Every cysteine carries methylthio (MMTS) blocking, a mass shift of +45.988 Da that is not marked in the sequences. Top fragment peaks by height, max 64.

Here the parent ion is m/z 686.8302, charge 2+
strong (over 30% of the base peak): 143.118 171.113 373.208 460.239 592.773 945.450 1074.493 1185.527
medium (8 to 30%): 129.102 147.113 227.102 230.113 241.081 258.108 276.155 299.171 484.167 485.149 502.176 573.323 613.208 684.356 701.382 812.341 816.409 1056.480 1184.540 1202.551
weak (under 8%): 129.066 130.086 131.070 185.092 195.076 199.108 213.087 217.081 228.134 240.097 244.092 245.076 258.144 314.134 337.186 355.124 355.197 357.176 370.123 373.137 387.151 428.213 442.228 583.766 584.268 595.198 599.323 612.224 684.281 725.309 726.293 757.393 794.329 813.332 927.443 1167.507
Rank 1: AVQEEDQLSPEK
Match confidence: 0.99
Modifications: none | Elemental formula: C57H93N15O24 | Theoretical neutral mass: 1371.6518 Da | Bond coverage: 10 of 11 | Measured neutral mass: 1371.646 Da | Order taken from the database: A1-V2
Explained peaks:
129.102,y1-H2O
130.086,y1-NH3
143.118,a2
147.113,y1
171.113,b2
185.092,SP internal
199.108,PE-CO internal
217.081,ED-CO internal
227.102,PE internal
228.134,VQ internal
230.113,QE-CO internal
240.097,QE-H2O internal
244.092,DQ internal
245.076,ED internal
258.108,QE internal
258.144,y2-H2O
276.155,y2
299.171,b3
314.134,SPE internal
355.124,EDQ-H2O internal
355.197,y3-H2O
357.176,VQE internal
373.137,EDQ internal
373.208,y3
387.151,QEE internal
428.213,b4
442.228,y4-H2O
460.239,y4
502.176,QEED internal
573.323,y5
592.773,y10-H2O^2
684.356,y6-NH3
701.382,y6
816.409,y7
927.443,y8-H2O
945.450,y8
1056.480,y9-H2O
1074.493,y9
1184.540,y10-H2O
1185.527,y10-NH3
1202.551,y10

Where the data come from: Source organism: Marchantia polymorpha. Digestion of the proteins employed trypsin. These are HCD spectra acquired on Orbitrap Exploris 480.